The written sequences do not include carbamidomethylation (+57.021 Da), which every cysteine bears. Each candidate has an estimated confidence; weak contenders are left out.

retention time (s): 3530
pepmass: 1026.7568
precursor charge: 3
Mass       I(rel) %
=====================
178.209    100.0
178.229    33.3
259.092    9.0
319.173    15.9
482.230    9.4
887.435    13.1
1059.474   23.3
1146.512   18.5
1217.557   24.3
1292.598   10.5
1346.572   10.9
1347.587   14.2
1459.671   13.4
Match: TEGDEEAEEEQEENLEASGDYK(+114.04)YSGR
Probability correct: 0.90
Molecular formula: C124H184N34O58
Calculated monoisotopic mass: 3077.2494 Da
Mass error: -0.3 ppm
Explained intensity: 47%
Source protein: X-ray repair cross-complementing protein 6 (XRCC6, P12956)
Position in protein: 10-35
Measured neutral mass: 3077.249 Da
Order not fixed by the main ion series: T1-N14, G19-D20, Y21-K22, S24-R26
Fragment annotation:
259.092 internal-EE
319.173 y3
482.230 y4
887.435 y6
1059.474 y8
1146.512 y9
1217.557 y10
1346.572 y11
1459.671 y12

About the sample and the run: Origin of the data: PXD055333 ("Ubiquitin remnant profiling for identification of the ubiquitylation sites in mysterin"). Sample source (organism): Homo sapiens. Conditions of this sample: strain: HEK293T; material: cells; genotype: mysterin RING finger mutant (H4014N) overexpression; extract: K-ε-GG ubiquitin remnant peptide enrichment. Cleavage enzyme: trypsin. Spectra were recorded on Orbitrap Fusion Lumos using HCD fragmentation.